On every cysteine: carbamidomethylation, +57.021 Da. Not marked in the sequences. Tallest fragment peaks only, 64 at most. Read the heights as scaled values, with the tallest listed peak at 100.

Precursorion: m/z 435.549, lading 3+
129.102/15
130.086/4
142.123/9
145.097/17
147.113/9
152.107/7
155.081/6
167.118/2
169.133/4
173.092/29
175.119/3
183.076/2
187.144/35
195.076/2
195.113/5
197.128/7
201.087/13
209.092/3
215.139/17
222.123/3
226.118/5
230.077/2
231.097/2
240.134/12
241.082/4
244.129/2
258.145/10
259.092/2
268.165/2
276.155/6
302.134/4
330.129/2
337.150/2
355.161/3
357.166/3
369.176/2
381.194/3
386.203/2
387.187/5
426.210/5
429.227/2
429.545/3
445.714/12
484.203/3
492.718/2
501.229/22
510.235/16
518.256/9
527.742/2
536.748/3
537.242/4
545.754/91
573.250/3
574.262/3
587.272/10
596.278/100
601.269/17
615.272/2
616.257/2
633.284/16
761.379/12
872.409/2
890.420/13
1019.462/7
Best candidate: LTAEEKDNQEK
Assignment confidence: 99%
Calculated monoisotopic mass: 1303.6256 Da | Matched intensity: 84% | Bonds covered: 9 of 10 | Protein match: Elongation factor 2 (MGAL_10B026869, A0A8B6EYD8) | Residues: 307-317 | Neutral mass: 1303.625 Da
Labelled peaks: 129.102 [y1-18], 130.086 [y1-17], 145.097 [internal TA-28], 147.113 [y1], 155.081 [internal TA-18], 173.092 [internal TA], 183.076 [internal AE-18], 187.144 [a2], 197.128 [b2-18], 201.087 [internal AE], 215.139 [b2], 230.077 [internal DN], 231.097 [internal EE-28], 241.082 [internal EE-18], 244.129 [internal KD], 258.145 [y2-18], 259.092 [internal EE], 268.165 [b3-18], 276.155 [y2], 302.134 [internal TAE], 330.129 [internal AEE], 381.194 [y6^2+], 386.203 [y3-18], 387.187 [y3-17], 429.545 [parent-18^3+], 445.714 [y7^2+], 501.229 [y4-17], 510.235 [y8^2+], 518.256 [y4], 536.748 [y9-18^2+], 537.242 [y9-17^2+], 545.754 [y9^2+], 587.272 [y10-18^2+], 596.278 [y10^2+], 615.272 [y5-18], 616.257 [y5-17], 633.284 [y5], 761.379 [y6], 872.409 [y7-18], 890.420 [y7], 1019.462 [y8]

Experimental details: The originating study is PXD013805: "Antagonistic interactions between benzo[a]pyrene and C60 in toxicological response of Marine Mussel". The sample material stems from Mytilus galloprovincialis. Sample details: material: digestive gland. The digesting enzyme was trypsin. The instrument was LTQ Orbitrap Velos.